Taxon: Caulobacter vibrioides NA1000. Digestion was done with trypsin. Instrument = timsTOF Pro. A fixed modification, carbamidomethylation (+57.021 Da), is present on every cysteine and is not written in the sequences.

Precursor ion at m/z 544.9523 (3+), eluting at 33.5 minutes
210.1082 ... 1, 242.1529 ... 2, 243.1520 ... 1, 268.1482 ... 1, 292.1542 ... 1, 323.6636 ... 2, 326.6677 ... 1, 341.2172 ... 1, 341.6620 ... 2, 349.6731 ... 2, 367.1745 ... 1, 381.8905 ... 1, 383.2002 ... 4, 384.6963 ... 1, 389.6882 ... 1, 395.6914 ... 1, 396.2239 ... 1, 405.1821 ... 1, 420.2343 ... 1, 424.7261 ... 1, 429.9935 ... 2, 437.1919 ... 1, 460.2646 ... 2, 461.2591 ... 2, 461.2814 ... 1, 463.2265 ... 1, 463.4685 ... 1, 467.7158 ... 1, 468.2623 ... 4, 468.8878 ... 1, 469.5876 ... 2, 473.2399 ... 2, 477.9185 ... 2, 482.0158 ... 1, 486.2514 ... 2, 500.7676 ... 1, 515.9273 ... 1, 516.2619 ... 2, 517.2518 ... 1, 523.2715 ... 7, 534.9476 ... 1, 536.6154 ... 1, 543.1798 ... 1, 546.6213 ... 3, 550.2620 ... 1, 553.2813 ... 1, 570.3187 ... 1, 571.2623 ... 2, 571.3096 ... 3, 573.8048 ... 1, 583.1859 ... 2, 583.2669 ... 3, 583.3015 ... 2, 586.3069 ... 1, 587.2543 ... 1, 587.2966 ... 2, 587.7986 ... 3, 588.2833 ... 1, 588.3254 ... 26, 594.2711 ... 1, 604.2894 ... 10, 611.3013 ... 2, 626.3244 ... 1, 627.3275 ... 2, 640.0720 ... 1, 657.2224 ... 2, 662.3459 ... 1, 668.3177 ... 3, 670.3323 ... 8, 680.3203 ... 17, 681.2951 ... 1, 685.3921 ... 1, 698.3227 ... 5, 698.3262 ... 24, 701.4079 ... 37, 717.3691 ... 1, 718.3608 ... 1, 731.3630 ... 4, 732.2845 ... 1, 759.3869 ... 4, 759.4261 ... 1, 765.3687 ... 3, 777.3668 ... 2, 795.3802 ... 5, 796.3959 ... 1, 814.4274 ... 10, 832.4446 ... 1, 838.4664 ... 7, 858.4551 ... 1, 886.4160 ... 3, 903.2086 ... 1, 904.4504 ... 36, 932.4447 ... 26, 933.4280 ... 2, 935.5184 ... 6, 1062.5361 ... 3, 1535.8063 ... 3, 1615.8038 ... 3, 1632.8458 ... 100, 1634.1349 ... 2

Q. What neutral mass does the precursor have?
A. 1631.835 Da. Working: subtract the proton mass 1.00728 from the m/z, then multiply by 3.

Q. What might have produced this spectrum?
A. PERPMSPHLQVWR - 0.99

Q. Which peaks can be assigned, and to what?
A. 341.2172 [int LQV], 349.6731 [b6^2], 383.2002 [b3], 460.2646 [y3], 463.2265 [b4-17], 468.2623 [y7^2], 469.5876 [y11^3], 523.2715 [b9^2], 583.3015 [a5], 587.2966 [b10^2], 588.3254 [y4], 594.2711 [b5-17], 611.3013 [b5], 670.3323 [a6], 680.3203 [b6-18], 681.2951 [b6-17], 698.3262 [b6], 701.4079 [y5], 759.3869 [y12-18^2], 777.3668 [b7-18], 795.3802 [b7], 838.4664 [y6], 932.4447 [b8], 935.5184 [y7], 1535.8063 [y12], 1632.8458 [prec]